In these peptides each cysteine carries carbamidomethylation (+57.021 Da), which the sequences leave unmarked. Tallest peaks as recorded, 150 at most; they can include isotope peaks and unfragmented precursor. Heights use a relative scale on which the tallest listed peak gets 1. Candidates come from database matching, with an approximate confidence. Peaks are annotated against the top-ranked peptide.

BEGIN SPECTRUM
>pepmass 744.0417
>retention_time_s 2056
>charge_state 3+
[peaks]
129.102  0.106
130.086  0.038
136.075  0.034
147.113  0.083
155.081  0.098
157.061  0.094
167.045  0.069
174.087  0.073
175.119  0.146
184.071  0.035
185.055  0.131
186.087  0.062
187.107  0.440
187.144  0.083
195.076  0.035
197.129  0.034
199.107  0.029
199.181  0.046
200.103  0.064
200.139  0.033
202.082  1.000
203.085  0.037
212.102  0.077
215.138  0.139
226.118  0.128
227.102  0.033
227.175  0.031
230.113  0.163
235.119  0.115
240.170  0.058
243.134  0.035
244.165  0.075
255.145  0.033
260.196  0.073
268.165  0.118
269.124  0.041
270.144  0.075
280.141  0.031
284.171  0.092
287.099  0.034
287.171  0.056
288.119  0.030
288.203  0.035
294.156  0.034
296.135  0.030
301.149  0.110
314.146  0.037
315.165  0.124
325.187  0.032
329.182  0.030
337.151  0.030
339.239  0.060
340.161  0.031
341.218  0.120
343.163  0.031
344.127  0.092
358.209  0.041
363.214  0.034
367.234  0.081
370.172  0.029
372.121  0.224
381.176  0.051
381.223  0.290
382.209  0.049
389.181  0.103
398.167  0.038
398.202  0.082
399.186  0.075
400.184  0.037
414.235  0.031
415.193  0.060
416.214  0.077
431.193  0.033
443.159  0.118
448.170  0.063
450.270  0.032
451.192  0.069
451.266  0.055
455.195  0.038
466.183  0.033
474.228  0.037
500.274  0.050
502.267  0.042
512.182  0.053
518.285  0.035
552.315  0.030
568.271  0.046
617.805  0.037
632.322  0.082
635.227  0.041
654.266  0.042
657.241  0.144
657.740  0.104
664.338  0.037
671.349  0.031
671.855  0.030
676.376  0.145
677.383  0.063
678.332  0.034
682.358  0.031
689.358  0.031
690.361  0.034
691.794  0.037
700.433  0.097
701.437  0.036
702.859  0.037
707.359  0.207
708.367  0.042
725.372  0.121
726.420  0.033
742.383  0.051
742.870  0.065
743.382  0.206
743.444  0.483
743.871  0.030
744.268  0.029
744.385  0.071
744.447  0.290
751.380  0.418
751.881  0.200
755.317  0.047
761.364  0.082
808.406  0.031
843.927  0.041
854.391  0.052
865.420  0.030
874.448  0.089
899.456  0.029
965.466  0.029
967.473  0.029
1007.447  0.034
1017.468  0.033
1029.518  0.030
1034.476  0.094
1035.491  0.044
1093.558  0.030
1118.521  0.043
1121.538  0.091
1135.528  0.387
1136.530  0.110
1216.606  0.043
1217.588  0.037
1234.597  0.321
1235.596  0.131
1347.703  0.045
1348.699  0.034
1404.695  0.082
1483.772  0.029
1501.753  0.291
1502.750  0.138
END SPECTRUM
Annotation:
- y1-18, 129.102
- y1-17, 130.086
- y1, 147.113
- int(PG), 155.081
- a2, 174.087
- b2-18, 184.071
- b2-17, 185.055
- int(AN), 186.087
- int(IT-28), 187.144
- int(IT-18), 197.129
- int(QA), 200.103
- b2, 202.082
- b2 iso1, 203.085
- int(NP), 212.102
- int(IT), 215.138
- int(TQ), 230.113
- int(HP), 235.119
- int(LE), 243.134
- int(PGI), 268.165
- int(NPG), 269.124
- y2, 284.171
- a3, 287.171
- int(TQA), 301.149
- int(QAN), 314.146
- b3, 315.165
- int(NIT), 329.182
- int(ANPG), 340.161
- y3-18, 363.214
- int(PGIV), 367.234
- y3, 381.223
- int(NPGI), 382.209
- b4-18, 398.202
- b4-17, 399.186
- int(ITQA), 414.235
- int(TQAN), 415.193
- b4, 416.214
- y4-18, 500.274
- y4, 518.285
- y9(2+), 568.271
- y10(2+), 617.805
- y5, 632.322
- y12(2+), 702.859
- y13-18(2+), 742.383
- y13(2+), 751.380
- y13(2+) iso1, 751.881
- y6, 761.364
- y14(2+), 808.406
- y15(2+), 843.927
- b9-18, 865.420
- y7, 874.448
- b18-17(2+), 965.466
- y8-17, 1017.468
- y8, 1034.476
- y9-17, 1118.521
- y9, 1135.528
- y9 iso1, 1136.530
- y10-18, 1216.606
- y10-17, 1217.588
- y10, 1234.597
- y10 iso1, 1235.596
- y11, 1347.703
- y11 iso1, 1348.699
- y12, 1404.695
- y13, 1501.753
- y13 iso1, 1502.750
Top candidate: SNITQANPGIVTCLENHPHK
Reliability: 99%
Molecular formula: C94H152N30O31S
Monoisotopic mass: 2229.0960 Da
Error: +3.2 ppm
Bond coverage: 18 of 19
Protein: Ubiquitin-like modifier-activating enzyme 6 (UBA6, A0AVT1)
Protein's organism: Homo sapiens
Precursor neutral mass: 2229.103 Da
Residues the ladder does not order: S1-N2

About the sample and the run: Material from Homo sapiens was analysed. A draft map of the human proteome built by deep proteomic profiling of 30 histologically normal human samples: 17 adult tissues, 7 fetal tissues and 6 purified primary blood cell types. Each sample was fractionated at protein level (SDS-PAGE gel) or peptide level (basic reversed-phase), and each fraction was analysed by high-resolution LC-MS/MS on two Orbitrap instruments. Fragmentation was carried out by HCD.